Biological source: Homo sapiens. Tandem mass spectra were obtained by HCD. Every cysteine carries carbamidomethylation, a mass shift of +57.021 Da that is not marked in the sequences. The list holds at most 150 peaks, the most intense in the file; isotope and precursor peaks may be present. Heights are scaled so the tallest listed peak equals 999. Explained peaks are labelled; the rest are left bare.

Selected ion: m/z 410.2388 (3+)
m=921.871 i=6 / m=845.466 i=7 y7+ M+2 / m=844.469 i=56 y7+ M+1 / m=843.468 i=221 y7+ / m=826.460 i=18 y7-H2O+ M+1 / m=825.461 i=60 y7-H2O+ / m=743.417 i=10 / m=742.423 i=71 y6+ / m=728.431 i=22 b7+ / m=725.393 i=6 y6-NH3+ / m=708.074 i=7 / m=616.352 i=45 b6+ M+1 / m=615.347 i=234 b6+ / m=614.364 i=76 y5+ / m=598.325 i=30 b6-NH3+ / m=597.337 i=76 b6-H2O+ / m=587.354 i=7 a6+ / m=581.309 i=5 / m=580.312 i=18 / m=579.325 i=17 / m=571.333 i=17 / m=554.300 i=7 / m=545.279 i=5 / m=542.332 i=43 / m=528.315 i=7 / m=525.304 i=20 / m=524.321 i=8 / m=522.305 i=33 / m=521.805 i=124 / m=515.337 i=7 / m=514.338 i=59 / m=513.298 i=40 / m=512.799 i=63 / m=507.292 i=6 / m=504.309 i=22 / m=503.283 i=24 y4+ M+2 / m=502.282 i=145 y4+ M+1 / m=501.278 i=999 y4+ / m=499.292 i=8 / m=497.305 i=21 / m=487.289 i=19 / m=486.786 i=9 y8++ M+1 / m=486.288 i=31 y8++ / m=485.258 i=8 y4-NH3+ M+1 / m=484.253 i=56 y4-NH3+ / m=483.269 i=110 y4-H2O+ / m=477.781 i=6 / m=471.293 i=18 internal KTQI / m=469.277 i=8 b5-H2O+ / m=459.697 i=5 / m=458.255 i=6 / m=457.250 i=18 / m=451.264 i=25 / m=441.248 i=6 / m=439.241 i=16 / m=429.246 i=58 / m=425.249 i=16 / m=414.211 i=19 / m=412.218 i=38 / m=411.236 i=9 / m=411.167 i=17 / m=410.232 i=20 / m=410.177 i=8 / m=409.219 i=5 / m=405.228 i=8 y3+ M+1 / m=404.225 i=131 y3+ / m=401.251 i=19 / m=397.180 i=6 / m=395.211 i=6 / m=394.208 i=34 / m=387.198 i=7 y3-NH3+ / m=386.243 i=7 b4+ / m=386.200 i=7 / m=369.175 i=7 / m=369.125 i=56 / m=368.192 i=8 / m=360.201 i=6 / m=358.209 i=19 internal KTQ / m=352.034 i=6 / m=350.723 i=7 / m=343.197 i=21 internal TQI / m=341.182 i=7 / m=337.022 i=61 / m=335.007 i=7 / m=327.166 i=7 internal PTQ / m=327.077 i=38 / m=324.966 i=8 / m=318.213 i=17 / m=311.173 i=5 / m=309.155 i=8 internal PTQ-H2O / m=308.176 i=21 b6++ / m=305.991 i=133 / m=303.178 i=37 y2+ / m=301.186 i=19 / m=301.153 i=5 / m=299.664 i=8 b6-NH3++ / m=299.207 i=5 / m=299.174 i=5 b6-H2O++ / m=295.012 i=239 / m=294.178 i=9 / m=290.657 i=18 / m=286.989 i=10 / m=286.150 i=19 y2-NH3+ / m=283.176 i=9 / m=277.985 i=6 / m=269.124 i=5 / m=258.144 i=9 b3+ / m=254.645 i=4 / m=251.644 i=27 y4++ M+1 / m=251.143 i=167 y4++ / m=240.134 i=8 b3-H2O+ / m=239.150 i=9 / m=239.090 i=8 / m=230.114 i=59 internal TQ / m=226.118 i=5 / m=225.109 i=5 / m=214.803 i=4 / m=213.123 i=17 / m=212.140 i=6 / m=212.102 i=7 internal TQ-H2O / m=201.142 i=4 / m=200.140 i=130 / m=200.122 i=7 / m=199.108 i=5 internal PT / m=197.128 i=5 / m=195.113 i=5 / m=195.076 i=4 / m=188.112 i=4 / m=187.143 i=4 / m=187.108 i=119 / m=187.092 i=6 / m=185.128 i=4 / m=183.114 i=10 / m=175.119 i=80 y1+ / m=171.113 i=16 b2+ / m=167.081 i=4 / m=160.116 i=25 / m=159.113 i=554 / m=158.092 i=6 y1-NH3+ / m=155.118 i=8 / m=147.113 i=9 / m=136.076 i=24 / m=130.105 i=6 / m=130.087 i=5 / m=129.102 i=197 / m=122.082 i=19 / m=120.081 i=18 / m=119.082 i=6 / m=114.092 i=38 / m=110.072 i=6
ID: IGSKTQIPTQR
Posterior probability: 99%
Mods: none; Calculated mass: 1227.6935 Da; Intensity explained: 51%; From protein: Proteasome subunit alpha type-1 (PSMA1, P25786); Residues: 112-122; Precursor neutral mass: 1227.695 Da; Order not fixed by the main ion series: I1-G2